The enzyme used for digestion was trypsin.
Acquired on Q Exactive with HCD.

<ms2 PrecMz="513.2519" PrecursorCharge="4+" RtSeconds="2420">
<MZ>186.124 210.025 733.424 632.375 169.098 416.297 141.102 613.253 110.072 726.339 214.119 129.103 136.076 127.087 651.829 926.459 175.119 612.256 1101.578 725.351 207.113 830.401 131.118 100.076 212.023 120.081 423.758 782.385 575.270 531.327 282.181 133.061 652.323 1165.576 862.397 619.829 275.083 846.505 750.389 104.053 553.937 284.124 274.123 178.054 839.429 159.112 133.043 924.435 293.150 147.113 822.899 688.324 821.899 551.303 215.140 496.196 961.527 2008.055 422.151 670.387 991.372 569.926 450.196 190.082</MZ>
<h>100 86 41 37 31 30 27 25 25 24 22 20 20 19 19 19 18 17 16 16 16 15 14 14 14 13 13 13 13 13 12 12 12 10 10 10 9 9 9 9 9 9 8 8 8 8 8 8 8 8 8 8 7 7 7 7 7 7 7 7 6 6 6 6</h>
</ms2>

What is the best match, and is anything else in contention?
1. NVLC[+57.0215]NFHGM[+15.9949]DLTTDKLR: 99%

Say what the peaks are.
ion	m/z
y1	175.12
y3	416.30
y4	531.33
y5	632.38
y6	733.42
y7	846.51
y7 2+	423.76
y8	961.53
y11 2+	651.83
y13 2+	782.39
y14 2+	862.40
y14 3+	575.27
b2	214.12
y11-CH4SO 2+	619.83
y13-CH4SO 2+	750.39
y14-CH4SO 2+	830.40
a2	186.12
int. LT	215.14
int. LC[+57.0215]	274.12
int. C[+57.0215]N	275.08
int. C[+57.0215]NF	422.15
immonium M	104.05
immonium H	110.07
immonium F	120.08
immonium C(cam)	133.04

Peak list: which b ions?
b2.

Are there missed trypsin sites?
1 altogether: after K15.

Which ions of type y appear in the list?
y1, y3, y4, y5, y6, y7, y8, y11, y13 and y14.